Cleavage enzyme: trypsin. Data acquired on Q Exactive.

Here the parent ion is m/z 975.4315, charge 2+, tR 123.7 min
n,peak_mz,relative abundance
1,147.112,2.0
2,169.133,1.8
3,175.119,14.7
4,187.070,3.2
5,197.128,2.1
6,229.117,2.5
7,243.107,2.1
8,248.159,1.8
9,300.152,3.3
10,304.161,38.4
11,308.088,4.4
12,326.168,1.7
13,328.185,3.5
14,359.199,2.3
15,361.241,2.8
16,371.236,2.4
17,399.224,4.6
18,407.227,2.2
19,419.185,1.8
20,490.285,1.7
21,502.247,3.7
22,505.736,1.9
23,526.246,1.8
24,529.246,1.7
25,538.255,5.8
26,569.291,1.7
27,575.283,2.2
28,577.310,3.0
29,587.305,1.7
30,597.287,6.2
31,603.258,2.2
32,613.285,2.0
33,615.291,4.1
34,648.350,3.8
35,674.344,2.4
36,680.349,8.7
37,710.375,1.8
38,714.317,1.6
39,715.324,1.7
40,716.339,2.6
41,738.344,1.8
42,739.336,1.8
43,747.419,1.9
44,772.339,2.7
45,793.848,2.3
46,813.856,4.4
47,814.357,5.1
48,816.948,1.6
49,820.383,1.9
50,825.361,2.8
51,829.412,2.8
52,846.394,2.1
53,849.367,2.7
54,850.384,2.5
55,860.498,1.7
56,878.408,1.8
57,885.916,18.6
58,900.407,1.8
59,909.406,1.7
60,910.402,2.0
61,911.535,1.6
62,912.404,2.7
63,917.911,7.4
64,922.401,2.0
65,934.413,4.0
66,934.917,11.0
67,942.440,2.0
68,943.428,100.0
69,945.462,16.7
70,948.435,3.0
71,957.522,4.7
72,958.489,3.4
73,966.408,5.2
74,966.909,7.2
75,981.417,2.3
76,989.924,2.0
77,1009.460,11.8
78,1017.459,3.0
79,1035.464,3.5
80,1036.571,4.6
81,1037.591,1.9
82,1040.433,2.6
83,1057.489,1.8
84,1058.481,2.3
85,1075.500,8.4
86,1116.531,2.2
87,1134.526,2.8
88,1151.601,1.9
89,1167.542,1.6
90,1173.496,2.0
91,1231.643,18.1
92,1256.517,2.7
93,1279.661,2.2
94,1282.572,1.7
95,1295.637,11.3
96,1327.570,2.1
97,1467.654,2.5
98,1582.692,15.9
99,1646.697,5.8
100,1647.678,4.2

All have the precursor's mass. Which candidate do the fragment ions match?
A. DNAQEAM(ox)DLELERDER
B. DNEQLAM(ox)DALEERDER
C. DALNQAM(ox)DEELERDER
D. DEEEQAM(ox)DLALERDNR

Option C: DALNQAM(ox)DEELERDER.

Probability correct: 0.99
Ion assignments:
y1+	175.119
b2+	187.070
b3+	300.152
y2+	304.161
y3+	419.185
y8-H2O++	529.246
y8++	538.255
y4+	575.283
b6+	613.285
y15-CH4SO++	885.916
y15-NH3++	909.406
y15++	917.911
prec-CH4SO++	943.428
prec-H2O++	966.408
prec-NH3++	966.909
y8-H2O+	1057.489
y8-NH3+	1058.481
y8+	1075.500
y9-NH3+	1173.496
b14-CH4SO+	1582.692
b14+	1646.697